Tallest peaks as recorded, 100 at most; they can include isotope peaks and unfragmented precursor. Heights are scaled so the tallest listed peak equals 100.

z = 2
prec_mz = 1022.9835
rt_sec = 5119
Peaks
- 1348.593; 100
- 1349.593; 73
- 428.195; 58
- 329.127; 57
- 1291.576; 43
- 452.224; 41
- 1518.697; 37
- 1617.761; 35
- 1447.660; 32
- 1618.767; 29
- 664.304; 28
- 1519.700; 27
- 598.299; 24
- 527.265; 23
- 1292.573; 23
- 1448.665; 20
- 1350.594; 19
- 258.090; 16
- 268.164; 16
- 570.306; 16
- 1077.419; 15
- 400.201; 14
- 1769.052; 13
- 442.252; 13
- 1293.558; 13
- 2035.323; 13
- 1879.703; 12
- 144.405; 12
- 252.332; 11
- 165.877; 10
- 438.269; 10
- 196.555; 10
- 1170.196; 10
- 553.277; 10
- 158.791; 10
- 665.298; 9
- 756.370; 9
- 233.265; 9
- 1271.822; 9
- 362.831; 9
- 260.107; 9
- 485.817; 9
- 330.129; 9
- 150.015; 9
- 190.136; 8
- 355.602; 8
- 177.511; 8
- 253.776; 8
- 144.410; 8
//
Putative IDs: {"C(+57.02)PAVVAVGPC(+57.02)EQLPDYNR": "99%"}
Mods: carbamidomethylation on C1 and carbamidomethylation on C10
Molecular formula: C87H137N25O28S2
Error: +0.9 ppm
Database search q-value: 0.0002
Source protein: Mitochondrial-processing peptidase subunit beta (UQCRC1, A0A671VLZ9)
Species: Sparus aurata
Observed mass: 2043.952 Da
Annotated peaks: 1348.593 y11 | 1349.593 y11 isotope | 428.195 b4 | 329.127 b3 | 1291.576 y10 | 452.224 y3 | 1518.697 y13 | 1617.761 y14 | 1447.660 y12 | 1618.767 y14 isotope | 664.304 y5 | 1519.700 y13 isotope | 598.299 b6 | 527.265 b5 | 1292.573 y10 isotope | 1448.665 y12 isotope | 1350.594 y11 2nd isotope | 258.090 b2 | 268.164 internal PAV | 570.306 a6 | 400.201 a4 | 438.269 internal PAVVA | 330.129 b3 isotope

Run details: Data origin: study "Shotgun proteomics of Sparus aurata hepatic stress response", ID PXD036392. The analysed material came from Sparus aurata. Conditions of this sample: material: liver; trial: net handling; time: 45 days. The proteins had been digested by trypsin. The spectra were recorded on Q Exactive.